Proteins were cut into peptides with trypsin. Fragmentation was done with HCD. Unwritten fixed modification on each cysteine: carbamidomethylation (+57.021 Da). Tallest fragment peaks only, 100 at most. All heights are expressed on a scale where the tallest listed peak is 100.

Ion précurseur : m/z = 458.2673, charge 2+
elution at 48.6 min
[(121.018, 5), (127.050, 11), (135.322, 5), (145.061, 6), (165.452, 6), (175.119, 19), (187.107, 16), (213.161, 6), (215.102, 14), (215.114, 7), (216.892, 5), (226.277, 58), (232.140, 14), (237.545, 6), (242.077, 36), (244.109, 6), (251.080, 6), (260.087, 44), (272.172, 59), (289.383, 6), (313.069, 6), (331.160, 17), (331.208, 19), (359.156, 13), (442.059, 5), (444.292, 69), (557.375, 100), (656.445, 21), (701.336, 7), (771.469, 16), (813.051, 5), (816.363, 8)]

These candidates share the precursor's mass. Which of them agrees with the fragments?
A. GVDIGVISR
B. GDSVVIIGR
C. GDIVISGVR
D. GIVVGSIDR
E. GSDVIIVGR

It is E, GSDVIIVGR. b and y ions matched: 1 for A, 6 for B, 2 for C, 1 for D and 10 for E.

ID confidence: high, 99%
Annotation: 127.050: b2-H2O; 145.061: b2; 175.119: y1; 187.107: internal-DV-CO; 213.161: internal-VI; 215.102: internal-DV; 215.114: y2-NH3; 232.140: y2; 242.077: b3-H2O; 260.087: b3; 331.160: a4; 331.208: y3; 359.156: b4; 444.292: y4; 557.375: y5; 656.445: y6; 771.469: y7